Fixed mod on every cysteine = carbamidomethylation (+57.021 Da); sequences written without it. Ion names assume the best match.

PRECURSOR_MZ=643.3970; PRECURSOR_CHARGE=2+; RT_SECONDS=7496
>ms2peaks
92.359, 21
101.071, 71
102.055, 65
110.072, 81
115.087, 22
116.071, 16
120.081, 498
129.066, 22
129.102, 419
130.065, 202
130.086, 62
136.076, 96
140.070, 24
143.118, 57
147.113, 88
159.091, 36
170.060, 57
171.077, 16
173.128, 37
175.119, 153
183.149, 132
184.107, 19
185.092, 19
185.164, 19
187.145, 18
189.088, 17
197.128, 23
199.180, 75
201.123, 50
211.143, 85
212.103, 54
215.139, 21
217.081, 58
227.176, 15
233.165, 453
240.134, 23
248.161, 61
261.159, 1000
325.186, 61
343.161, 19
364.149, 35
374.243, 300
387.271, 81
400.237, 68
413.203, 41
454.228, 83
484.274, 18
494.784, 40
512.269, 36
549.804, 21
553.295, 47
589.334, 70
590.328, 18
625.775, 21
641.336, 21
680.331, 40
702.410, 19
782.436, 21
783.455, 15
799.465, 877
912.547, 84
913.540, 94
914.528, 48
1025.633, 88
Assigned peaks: imm(F) 120.081, internal IS-CO 173.128, y_1 175.119, internal IP-CO 183.149, internal LI-CO 199.180, internal IS 201.123, internal IP 211.143, internal LI 227.176, a_2 233.165, b_2 261.159, b_3 374.243, y_3 387.271, y_7++ 400.237, internal PISD 413.203, internal PISDV 512.269, y_5 589.334, y_6 702.410, y_7-NH3 782.436, y_7 799.465, y_8 912.547, y_9 1025.633
Best match: IFLIPISDVIR - 99%
Modified residues: none
Molecular formula: C62H104N14O15
Calculated monoisotopic mass: 1284.7806 Da
Mass error: -0.9 ppm
Explained intensity: 65%
Bond coverage: 7 of 10
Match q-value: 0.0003
Protein: PII protein (LOC100775624, C6TCD9)
Location: 161-171
Taxon: Glycine max
Measured neutral mass: 1284.779 Da

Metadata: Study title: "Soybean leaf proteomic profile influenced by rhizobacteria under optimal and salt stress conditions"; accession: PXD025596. Biological source: Glycine max. Sample conditions: material: leaf; setting: growth chamber, vermiculite; time: 28 days after planting. Proteolytic enzyme: trypsin. These spectra were measured on Q Exactive HF.